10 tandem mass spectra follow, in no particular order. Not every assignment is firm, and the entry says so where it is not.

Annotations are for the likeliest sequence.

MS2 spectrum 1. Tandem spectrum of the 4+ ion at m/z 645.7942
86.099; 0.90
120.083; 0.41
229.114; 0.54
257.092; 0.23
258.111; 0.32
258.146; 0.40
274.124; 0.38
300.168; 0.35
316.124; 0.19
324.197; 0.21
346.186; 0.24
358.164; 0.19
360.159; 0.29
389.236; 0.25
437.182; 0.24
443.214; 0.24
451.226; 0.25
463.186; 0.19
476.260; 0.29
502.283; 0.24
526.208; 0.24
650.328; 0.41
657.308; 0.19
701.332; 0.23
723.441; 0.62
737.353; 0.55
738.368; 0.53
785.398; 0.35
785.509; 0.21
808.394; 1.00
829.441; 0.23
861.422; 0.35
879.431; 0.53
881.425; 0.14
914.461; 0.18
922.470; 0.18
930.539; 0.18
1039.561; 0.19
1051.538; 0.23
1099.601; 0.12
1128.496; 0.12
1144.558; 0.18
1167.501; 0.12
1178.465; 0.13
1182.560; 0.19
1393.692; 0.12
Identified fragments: 120.083: F immonium; 258.146: y2-H2O; 274.124: b2; 389.236: y3; 437.182: b3; 476.260: y4; 650.328: y6; 737.353: y7; 808.394: y8; 861.422: y9-H2O; 879.431: y9
Hits:
  LC[Carbamidomethyl]YVALDFEQEMAMAASSSSLEK	very likely

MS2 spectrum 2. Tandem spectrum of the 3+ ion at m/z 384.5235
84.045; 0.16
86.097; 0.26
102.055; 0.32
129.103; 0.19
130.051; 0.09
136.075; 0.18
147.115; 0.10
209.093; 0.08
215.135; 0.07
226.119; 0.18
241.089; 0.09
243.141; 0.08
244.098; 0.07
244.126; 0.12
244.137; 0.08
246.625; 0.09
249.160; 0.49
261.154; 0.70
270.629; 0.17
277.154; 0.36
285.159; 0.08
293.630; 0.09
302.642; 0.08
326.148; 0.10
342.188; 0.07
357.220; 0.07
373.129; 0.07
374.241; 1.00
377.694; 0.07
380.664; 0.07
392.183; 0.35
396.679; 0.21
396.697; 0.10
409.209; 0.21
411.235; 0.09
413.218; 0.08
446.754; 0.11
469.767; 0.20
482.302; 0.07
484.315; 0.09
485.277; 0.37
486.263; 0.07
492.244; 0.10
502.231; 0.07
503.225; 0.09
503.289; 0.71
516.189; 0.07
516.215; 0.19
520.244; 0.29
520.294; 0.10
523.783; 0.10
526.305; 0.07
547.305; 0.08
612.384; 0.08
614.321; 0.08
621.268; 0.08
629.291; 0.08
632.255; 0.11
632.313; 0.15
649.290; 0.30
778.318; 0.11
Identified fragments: 84.045: E-H2O immonium; 86.097: L/I immonium; 102.055: E immonium; 129.103: y1-H2O; 136.075: Y immonium; 147.115: y1; 243.141: y4-H2O^2; 244.126: y2-NH3; 249.160: a2; 261.154: y2; 277.154: b2; 374.241: y3; 392.183: b3; 485.277: y4-H2O; 486.263: y4-NH3; 492.244: a4; 502.231: b4-H2O; 503.289: y4; 520.244: b4; 614.321: y5-H2O; 632.255: b5-NH3; 632.313: y5; 649.290: b5; 778.318: b6
Hits:
  YIDQEELNK	near certain

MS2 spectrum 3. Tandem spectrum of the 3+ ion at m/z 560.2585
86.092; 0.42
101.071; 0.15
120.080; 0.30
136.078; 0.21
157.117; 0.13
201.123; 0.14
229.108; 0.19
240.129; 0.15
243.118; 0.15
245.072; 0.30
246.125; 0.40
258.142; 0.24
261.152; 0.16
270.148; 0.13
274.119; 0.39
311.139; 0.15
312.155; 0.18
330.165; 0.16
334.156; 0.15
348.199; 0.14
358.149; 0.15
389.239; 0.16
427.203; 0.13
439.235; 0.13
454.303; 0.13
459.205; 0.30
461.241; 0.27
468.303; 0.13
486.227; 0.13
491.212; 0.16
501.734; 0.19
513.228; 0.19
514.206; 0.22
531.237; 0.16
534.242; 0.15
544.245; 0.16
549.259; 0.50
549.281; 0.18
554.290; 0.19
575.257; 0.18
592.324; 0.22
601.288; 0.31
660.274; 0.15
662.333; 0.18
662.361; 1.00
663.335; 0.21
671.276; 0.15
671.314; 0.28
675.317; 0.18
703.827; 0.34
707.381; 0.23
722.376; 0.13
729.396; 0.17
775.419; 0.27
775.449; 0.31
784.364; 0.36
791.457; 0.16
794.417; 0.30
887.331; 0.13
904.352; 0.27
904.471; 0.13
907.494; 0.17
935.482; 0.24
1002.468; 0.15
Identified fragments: 258.142: y2-H2O; 312.155: internal SEL-H2O; 330.165: internal SEL; 389.239: y3; 459.205: internal SELE; 501.734: y8-NH3^2; 513.228: b5-H2O; 514.206: b5-NH3; 531.237: b5; 549.259: y4; 660.274: b6; 662.361: y5; 775.449: y6; 887.331: b8-NH3; 904.352: b8; 904.471: y7; 1002.468: y8-NH3
Hits:
  SNSELEDEILC[Carbamidomethyl]LEK	near certain

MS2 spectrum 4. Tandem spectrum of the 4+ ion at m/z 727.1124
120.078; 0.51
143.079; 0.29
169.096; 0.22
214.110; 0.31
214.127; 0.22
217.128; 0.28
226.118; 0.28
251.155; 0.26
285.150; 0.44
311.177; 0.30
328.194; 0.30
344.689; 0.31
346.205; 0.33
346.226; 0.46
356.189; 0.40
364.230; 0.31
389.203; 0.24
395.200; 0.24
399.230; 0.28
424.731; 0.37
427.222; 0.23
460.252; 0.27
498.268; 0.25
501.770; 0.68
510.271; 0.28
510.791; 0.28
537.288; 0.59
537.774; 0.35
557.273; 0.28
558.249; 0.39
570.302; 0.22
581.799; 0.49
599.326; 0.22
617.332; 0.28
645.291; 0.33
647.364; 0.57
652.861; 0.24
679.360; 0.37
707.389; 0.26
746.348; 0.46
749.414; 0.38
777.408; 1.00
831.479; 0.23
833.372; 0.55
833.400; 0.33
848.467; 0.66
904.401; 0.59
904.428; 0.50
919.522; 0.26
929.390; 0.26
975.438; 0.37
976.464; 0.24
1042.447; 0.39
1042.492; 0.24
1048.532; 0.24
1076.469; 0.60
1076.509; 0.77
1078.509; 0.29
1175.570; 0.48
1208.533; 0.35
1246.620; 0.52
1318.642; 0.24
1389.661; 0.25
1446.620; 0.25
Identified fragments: 251.155: b2; 344.689: b7-H2O^2; 346.226: b3-H2O; 364.230: b3; 395.200: y3; 424.731: b9^2; 460.252: b10^2; 501.770: b11-H2O^2; 537.288: b12-H2O^2; 617.332: b14^2; 645.291: y5; 652.861: b15^2; 679.360: b16-H2O^2; 746.348: y6; 833.372: y7; 848.467: b9; 904.428: y8; 975.438: y9; 1076.509: y10; 1175.570: y11; 1246.620: y12
Hits:
  HLLPTSGAAATAAAAAAAAAAVTAASTSYYGR	very likely

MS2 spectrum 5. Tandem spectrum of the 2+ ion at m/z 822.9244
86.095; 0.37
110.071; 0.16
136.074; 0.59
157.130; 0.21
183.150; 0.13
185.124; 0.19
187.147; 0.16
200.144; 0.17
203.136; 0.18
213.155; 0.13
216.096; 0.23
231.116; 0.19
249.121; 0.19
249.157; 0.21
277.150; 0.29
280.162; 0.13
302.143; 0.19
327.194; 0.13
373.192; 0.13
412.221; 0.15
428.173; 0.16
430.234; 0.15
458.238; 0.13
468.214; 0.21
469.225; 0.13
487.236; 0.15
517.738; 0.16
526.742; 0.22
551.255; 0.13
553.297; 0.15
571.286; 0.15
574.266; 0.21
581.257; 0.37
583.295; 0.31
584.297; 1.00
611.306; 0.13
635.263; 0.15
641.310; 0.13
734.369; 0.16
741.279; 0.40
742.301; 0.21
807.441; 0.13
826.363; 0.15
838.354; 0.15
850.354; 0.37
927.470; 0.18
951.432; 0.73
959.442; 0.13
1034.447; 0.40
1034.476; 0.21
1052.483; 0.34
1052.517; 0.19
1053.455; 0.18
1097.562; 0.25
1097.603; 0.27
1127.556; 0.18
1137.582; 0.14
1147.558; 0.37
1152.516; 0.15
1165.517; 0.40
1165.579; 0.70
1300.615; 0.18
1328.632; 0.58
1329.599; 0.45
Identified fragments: 86.095: L/I immonium; 231.116: b2-H2O; 249.121: b2; 412.221: y4-H2O; 430.234: y4; 584.297: y6; 927.470: y9; 1097.562: y11
Hits:
  FTLWGLETIPGPDAK	likely
  ALGSDHC[Carbamidomethyl]PITLYLAL isolated at M+1	long shot
The evidence is split between these peptides.

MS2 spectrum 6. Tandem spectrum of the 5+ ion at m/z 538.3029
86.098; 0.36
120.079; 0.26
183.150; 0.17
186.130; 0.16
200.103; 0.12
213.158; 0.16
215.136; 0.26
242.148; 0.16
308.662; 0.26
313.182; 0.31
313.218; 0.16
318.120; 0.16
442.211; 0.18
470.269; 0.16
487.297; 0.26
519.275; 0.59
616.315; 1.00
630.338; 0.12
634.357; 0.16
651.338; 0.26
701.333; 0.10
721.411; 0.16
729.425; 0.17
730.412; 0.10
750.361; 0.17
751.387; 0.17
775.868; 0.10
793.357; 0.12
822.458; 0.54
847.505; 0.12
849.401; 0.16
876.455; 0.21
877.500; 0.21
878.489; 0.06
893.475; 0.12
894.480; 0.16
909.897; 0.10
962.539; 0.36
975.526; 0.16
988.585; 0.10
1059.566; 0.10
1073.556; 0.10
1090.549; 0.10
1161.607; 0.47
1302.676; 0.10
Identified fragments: 86.098: L/I immonium; 120.079: F immonium; 200.103: b2; 308.662: y5^2; 313.182: b3; 318.120: y2-NH3; 519.275: y4; 616.315: y5; 876.455: y7; 975.526: y8; 1161.607: b11
Hits:
  AQLVVIAHDVDPIELVVFLPALC[Carbamidomethyl]R	very likely

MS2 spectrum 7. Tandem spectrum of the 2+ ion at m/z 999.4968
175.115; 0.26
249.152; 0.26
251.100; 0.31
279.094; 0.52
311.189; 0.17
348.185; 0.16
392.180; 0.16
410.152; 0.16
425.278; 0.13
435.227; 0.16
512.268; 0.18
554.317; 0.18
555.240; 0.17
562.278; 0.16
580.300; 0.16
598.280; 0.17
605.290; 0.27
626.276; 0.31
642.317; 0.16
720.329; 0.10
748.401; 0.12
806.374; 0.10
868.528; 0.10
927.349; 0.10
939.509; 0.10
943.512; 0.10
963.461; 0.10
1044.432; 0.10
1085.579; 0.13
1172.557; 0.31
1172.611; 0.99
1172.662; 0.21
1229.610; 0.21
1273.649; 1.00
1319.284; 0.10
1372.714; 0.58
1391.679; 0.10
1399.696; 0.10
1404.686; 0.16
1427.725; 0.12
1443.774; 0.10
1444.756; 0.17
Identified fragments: 251.100: a2; 279.094: b2; 392.180: b3; 555.240: b4; 598.280: a5; 626.276: b5; 720.329: y6; 1172.611: y10; 1273.649: y11; 1372.714: y12; 1443.774: y13
Hits:
  DYIYAVTPLLEDALMDR	very likely

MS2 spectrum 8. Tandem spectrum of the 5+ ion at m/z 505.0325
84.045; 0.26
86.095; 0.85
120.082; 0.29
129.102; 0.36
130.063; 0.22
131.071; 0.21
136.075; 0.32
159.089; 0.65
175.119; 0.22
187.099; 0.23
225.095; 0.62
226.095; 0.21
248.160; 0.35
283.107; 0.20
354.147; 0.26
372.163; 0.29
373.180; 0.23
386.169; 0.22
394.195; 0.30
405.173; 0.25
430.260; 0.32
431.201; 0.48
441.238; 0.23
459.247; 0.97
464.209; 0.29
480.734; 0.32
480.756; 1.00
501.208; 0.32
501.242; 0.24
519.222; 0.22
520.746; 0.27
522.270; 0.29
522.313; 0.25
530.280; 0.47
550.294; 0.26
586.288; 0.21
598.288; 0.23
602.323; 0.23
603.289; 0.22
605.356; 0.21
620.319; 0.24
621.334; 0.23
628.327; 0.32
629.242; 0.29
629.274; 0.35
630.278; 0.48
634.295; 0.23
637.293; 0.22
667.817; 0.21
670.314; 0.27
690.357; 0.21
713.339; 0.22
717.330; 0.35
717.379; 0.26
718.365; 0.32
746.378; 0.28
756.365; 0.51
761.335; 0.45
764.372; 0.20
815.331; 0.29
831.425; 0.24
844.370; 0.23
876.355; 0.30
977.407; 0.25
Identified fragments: 84.045: E-H2O immonium; 86.095: L/I immonium; 120.082: F immonium; 129.102: y1-H2O; 159.089: W immonium; 225.095: b2; 248.160: y2; 372.163: b3; 405.173: internal FEQ; 441.238: y4-H2O; 459.247: y4; 480.756: y8^2; 501.208: b4; 530.280: y9^2; 629.274: b5; 667.817: y11^2; 717.330: y18^3; 815.331: b6
Hits:
  SHFEQWGTLTDC[Carbamidomethyl]VVMRDPNTK	very likely

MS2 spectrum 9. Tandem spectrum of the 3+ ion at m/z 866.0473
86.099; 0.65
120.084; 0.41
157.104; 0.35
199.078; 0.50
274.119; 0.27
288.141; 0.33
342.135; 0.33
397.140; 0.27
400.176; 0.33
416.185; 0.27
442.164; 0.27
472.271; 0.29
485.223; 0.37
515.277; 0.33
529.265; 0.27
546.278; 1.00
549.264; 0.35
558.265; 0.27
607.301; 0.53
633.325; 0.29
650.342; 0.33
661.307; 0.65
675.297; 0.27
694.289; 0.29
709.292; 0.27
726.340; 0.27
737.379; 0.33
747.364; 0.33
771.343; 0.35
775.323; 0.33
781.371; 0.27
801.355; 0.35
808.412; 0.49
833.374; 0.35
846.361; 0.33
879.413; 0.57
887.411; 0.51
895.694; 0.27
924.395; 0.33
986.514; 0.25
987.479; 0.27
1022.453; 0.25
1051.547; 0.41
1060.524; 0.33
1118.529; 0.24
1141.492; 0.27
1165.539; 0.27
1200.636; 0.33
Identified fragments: 86.099: L/I immonium; 120.084: F immonium; 274.119: b2; 546.278: y5-NH3; 549.264: y11^2; 607.301: b5; 633.325: y6-NH3; 650.342: y6; 737.379: y7; 808.412: y8; 1022.453: y19-NH3^2
Hits:
  LC[Carbamidomethyl]YVALDFEQEMAM[Oxidation]AASSSSLEK	likely
  LC[Carbamidomethyl]YVALDFEQEM[Oxidation]AMAASSSSLEK	long shot
Same sequence; the site is what is uncertain.

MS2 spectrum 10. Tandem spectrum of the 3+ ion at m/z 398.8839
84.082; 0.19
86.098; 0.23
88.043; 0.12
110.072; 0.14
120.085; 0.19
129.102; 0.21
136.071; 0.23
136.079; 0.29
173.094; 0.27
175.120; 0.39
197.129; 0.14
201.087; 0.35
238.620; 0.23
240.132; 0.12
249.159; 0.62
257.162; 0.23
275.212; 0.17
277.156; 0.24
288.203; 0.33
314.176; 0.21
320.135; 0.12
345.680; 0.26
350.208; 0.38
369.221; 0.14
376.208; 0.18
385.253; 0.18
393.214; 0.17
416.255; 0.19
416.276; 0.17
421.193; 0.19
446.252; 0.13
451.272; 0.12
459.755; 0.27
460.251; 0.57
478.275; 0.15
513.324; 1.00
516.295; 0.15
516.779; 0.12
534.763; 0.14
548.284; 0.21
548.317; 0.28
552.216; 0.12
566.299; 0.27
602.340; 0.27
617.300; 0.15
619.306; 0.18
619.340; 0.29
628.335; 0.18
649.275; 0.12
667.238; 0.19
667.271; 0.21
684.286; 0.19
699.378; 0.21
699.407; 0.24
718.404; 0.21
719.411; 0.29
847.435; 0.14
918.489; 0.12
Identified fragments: 84.082: K-NH3 immonium; 86.098: L/I immonium; 129.102: y1-H2O; 249.159: a2; 275.212: y2; 277.156: b2; 393.214: parent-NH3^3; 459.755: y9^2; 516.295: y10^2; 619.340: y6; 718.404: y7; 847.435: y8; 918.489: y9
Hits:
  YLAEVASGEKK	likely

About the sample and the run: Source species: Homo sapiens. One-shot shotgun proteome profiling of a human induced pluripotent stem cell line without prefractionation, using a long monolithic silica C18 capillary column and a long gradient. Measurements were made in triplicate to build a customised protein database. The proteins underwent trypsin digestion. Source instrument: TripleTOF 5600.